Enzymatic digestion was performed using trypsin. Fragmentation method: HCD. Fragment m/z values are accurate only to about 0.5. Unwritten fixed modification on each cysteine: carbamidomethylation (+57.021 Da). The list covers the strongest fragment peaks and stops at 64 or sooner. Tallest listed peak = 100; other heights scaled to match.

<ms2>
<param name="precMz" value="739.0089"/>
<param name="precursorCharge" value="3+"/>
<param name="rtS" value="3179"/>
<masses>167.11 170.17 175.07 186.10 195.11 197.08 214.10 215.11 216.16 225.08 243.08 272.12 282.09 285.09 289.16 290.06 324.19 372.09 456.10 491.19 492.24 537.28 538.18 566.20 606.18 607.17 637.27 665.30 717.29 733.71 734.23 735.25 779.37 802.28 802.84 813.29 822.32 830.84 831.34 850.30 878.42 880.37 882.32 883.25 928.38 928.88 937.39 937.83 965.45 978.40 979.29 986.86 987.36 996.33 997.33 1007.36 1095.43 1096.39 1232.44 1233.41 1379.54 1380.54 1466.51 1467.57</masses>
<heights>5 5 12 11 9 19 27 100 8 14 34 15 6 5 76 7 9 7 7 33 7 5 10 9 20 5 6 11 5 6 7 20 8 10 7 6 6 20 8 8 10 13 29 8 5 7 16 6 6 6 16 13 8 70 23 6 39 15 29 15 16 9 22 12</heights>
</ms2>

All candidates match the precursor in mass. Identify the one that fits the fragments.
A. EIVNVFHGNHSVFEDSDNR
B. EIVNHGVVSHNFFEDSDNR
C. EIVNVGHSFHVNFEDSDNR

C
Ion matches (b and y): 12 for A, 14 for B and 19 for C.

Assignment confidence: 99%
Ion assignments: y1 = 175.07, a2 = 215.11, b2-H2O = 225.08, b2 = 243.08, y2-NH3 = 272.12, y2 = 289.16, b3-H2O = 324.19, b4 = 456.10, y4 = 491.19, b5-H2O = 537.28, b5-NH3 = 538.18, y5 = 606.18, y5 isotope = 607.17, y6-H2O = 717.29, y12++ = 734.23, y6 = 735.25, y13++ = 802.28, y14++ = 830.84, y15++ = 880.37, y7 = 882.32, y7 isotope = 883.25, y16-H2O++ = 928.38, y16++ = 937.39, b9-H2O = 965.45, y8-NH3 = 979.29, y17++ = 986.86, y8 = 996.33, y8 isotope = 997.33, y9 = 1095.43, y9 isotope = 1096.39, y10 = 1232.44, y10 isotope = 1233.41, y11 = 1379.54, y11 isotope = 1380.54, y12 = 1466.51, y12 isotope = 1467.57